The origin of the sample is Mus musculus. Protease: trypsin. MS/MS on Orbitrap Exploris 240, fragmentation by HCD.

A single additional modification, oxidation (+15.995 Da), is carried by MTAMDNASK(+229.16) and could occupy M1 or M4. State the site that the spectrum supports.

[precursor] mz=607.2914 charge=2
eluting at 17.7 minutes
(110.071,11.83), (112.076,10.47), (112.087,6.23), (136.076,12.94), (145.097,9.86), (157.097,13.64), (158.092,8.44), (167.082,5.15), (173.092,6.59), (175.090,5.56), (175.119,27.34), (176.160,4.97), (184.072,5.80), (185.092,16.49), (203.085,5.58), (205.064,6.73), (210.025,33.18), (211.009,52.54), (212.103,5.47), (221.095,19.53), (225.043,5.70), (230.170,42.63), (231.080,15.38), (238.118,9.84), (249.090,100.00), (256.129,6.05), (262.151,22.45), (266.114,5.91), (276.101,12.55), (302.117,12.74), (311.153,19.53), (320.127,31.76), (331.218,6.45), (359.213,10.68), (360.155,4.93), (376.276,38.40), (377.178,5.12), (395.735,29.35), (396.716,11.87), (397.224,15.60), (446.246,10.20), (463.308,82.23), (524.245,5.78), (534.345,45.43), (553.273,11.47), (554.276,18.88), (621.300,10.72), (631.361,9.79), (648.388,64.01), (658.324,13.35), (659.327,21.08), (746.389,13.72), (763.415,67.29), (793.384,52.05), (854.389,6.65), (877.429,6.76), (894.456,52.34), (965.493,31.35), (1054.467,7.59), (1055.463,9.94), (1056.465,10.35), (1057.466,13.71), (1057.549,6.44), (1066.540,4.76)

Modified at M1: M(+15.99)TAMDNASK(+229.16). Take b2+ at 249.090, b3+ at 320.127 and y6+ at 894.456: this evidence fits M1 and not M4.

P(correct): 99%
Annotated peaks: b2+ at 249.09, y2+ at 463.31, y5+ at 763.42, y4+ at 648.39, y6+ at 894.46, y3+ at 534.35, tag ion at 230.17, y1+ at 376.28, b3+ at 320.13, y7+ at 965.49, a2+ at 221.10, b2-CH4SO+ at 185.09, b2-H2O+ at 231.08, y5-NH3+ at 746.39, b3-H2O+ at 302.12, internal-TA-CO at 145.10, y4-NH3+ at 631.36, y6-NH3+ at 877.43, internal-TA at 173.09, b3-CH4SO+ at 256.13, internal-AM at 203.09, internal-AM-CO at 175.09, y8+ at 1066.54